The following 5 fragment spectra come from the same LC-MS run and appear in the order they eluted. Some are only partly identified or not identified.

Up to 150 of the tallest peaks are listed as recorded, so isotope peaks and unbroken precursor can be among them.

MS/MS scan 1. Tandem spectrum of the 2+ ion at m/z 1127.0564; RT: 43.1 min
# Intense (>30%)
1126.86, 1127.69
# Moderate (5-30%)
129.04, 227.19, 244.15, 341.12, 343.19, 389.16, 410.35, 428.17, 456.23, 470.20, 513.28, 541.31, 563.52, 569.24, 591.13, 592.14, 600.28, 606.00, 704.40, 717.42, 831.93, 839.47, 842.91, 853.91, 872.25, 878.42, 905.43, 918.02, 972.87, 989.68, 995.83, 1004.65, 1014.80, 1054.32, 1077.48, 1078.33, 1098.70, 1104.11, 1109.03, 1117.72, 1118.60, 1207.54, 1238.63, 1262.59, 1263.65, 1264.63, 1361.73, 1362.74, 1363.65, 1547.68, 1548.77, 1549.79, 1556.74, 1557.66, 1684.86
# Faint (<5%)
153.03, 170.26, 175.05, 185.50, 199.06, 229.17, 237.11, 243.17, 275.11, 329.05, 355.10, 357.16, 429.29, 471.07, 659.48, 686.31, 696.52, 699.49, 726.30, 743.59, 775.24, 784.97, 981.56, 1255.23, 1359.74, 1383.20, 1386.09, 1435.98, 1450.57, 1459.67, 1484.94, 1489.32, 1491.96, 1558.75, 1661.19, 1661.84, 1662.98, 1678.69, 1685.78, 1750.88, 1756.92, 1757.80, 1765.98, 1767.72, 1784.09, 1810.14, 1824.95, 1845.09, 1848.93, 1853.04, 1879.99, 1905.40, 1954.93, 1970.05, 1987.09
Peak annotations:
199.06 → b2
275.11 → y3
357.16 → b4
389.16 → y4
428.17 → b5
591.13 → b6
686.31 → b7-H2O
704.40 → b7
717.42 → y7
1077.48 → y11
1078.33 → y11+i
1262.59 → y13
1263.65 → y13+i
1361.73 → y14
1362.74 → y14+i
1547.68 → y15
Match: TPSAAYLWVGQGSTDAEKNGAK selected as M+2, probability 98%
Precursor neutral mass: 2252.098 Da (M+2 peak); Order not fixed by the main ion series: T1-P2, S3-A4, G10-Q11, G12-D15, A16-K18, G20-K22

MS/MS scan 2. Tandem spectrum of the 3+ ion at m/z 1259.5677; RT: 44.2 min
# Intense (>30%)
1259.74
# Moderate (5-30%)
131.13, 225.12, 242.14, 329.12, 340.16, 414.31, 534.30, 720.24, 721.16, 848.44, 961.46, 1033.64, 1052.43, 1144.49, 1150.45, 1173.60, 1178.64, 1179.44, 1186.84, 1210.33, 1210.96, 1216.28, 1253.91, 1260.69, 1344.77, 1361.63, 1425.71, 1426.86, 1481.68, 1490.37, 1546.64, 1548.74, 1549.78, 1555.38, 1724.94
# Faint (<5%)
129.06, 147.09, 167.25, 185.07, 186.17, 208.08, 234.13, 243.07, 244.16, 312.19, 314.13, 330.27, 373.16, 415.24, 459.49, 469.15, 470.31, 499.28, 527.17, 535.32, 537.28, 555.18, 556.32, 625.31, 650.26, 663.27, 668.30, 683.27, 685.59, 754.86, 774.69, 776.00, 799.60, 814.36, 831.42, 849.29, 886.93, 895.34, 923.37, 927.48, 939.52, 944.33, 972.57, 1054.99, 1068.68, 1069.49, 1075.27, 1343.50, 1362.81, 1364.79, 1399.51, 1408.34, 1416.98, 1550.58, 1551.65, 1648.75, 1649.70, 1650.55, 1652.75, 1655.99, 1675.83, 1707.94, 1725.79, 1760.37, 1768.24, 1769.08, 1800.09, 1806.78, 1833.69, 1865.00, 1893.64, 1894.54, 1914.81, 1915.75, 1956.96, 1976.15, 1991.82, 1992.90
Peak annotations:
129.06 → y1-H2O
147.09 → y1
167.25 → y3^2
225.12 → b2-NH3
234.13 → y2
242.14 → b2
312.19 → b3-NH3
329.12 → b3
534.30 → y5
537.28 → b5-H2O
555.18 → b5
650.26 → b6-H2O
663.27 → y6
668.30 → b6
720.24 → y7
831.42 → y8-NH3
848.44 → y8
849.29 → y8+i
939.52 → b25^3
961.46 → y9
1150.45 → y31^3
1173.60 → y32-NH3^3 or y32-H2O^3
1179.44 → y32^3
1210.96 → b33^3
1216.28 → y33-NH3^3 or y33-H2O^3
1253.91 → prec-H2O^3
1361.63 → y25^2
1399.51 → b25-H2O^2
1481.68 → y27-H2O^2
1548.74 → b28-H2O^2
1555.38 → y28^2
1648.75 → y15
1649.70 → y15+i
1652.75 → b14-NH3
1724.94 → y31^2
1768.24 → y32^2
1806.78 → b33-H2O^2
Match: LQSPELEEEYGEKHMN[+0.9840]GGVEEDENAIQGENSVSK, probability 65%; alternatively LQSPELEEEYGEKHMNGGVEEDENAIQGENSVSK selected as M+1, probability 15%; alternatively LQSPELEEEYGEKHMNGGVEEDEN[+0.9840]AIQGENSVSK, probability 10%
Protein match: Methionine aminopeptidase 2 (METAP2, A0A974DBE3); Precursor neutral mass: 3775.681 Da

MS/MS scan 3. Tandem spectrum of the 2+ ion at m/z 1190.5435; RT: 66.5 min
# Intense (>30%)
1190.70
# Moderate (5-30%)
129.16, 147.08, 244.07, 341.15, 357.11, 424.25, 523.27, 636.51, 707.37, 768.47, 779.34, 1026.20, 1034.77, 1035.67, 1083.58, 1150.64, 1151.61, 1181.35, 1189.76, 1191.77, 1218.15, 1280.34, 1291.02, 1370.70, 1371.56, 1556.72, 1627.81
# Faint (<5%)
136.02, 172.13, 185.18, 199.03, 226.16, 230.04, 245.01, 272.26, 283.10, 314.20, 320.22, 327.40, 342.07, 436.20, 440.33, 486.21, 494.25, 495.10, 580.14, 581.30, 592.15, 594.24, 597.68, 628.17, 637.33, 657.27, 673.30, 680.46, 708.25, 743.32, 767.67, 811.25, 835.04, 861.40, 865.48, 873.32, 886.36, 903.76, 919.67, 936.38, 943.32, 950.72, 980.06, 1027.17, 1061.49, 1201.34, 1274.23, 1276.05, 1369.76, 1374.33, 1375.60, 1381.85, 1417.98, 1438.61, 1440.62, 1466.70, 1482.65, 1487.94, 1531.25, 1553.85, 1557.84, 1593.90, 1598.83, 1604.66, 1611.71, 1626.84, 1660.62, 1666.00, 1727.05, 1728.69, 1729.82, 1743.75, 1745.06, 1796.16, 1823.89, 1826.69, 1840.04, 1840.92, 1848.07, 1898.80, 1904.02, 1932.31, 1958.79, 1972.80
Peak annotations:
129.16 → y1-H2O
136.02 → immonium Y
147.08 → y1
283.10 → a2
436.20 → y4
707.37 → y7
779.34 → y16^2
865.48 → y9
936.38 → y10
1083.58 → y11
1181.35 → prec-H2O^2
1370.70 → y14
1371.56 → y14+i
1482.65 → y15-NH3
1556.72 → y16
1557.84 → y16+i
1627.81 → y17
1728.69 → y18
1729.82 → y18+i
1743.75 → b17
Match: FYPDQTAGQ[+0.9840]SEAFASAALSSSDK selected as M+1, probability 65%; alternatively FYPDQTAGQSEAFASAALSSSDK selected as M+2, probability 25%
Precursor neutral mass: 2379.072 Da (M+1 peak)

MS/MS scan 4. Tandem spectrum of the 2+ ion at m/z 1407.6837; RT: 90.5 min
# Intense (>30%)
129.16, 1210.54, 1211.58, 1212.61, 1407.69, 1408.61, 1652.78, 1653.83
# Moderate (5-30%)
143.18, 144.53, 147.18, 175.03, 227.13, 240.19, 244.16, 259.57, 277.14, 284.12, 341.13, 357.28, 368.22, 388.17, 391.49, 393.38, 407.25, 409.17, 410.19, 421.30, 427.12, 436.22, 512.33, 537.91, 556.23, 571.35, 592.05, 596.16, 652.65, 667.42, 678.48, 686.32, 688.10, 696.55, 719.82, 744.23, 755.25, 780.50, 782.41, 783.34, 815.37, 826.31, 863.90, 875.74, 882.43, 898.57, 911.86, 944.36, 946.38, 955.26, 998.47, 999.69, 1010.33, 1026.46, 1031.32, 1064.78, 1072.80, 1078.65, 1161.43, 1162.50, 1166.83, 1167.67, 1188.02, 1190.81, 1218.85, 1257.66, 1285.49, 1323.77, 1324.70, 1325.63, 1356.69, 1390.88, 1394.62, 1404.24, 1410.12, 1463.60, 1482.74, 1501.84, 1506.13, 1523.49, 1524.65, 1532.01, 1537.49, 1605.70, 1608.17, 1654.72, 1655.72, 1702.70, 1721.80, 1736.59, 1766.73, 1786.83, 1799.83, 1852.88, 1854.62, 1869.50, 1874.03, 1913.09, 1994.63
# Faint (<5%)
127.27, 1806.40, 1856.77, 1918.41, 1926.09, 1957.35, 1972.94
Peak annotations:
143.18 → a2
175.03 → y1
407.25 → y3
409.17 → b4-H2O
427.12 → b4
556.23 → b5
782.41 → y6
815.37 → b7-NH3
944.36 → b8-NH3
998.47 → y8
1161.43 → b10
1210.54 → y10
1211.58 → y10+i
1323.77 → y11
1394.62 → y12
1652.78 → y14
1653.83 → y14+i
1852.88 → y16
Match: GIKQEEFESIEEALPDTDVLYMTR selected as M+1, probability 99%
Precursor neutral mass: 2813.353 Da (M+1 peak); Order not fixed by the main ion series: G1-Q4, E6-E8, S9-I10, P15-D16, T17-D18, V19-Y21, M22-T23

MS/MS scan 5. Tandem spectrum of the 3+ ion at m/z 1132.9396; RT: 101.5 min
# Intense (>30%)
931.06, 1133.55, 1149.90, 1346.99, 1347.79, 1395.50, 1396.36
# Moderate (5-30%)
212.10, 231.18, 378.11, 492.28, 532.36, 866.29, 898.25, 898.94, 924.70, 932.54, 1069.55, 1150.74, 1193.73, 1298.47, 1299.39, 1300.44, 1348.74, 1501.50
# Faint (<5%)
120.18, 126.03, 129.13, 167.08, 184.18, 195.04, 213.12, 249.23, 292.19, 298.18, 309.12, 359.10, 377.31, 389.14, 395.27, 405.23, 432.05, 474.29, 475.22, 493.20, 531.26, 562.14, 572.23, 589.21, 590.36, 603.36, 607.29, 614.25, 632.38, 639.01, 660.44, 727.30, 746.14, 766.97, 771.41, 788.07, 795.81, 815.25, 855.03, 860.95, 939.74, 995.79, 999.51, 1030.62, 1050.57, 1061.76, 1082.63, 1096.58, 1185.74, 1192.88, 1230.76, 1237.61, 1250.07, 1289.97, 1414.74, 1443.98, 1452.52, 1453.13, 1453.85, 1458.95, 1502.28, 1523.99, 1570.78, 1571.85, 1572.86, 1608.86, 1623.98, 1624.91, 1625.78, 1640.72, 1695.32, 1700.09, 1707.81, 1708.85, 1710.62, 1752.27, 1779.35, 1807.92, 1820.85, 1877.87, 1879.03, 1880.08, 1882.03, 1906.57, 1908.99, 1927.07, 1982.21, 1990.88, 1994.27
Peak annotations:
231.18 → b2-H2O
378.11 → b3-H2O
532.36 → y4
589.21 → b5-H2O
590.36 → b5-NH3
607.29 → b5
660.44 → y5
898.25 → b8 or y25^3
932.54 → y8
939.74 → y17^2
1149.90 → y21^2
1298.47 → y24^2
1346.99 → y25^2
1395.50 → y26^2
1414.74 → y12
1452.52 → y27^2
1570.78 → y14
1571.85 → y14+i
Match: FTFPNPPPLSPPILGLHGVDFGYSGQKPLFR selected as M+1, probability 99%
Precursor neutral mass: 3395.797 Da (M+1 peak); Order not fixed by the main ion series: F1-P4, P8-S10, P11-L14, G15-H17, G18-V19, D20-Y23, S24-Q26, P28-R31

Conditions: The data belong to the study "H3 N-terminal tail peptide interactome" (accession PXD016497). Sample species: Xenopus laevis. Proteins were proteolysed with trypsin. Fragmentation: HCD; instrument: Orbitrap Fusion. MS2 resolution: low (0.5 m/z tolerance).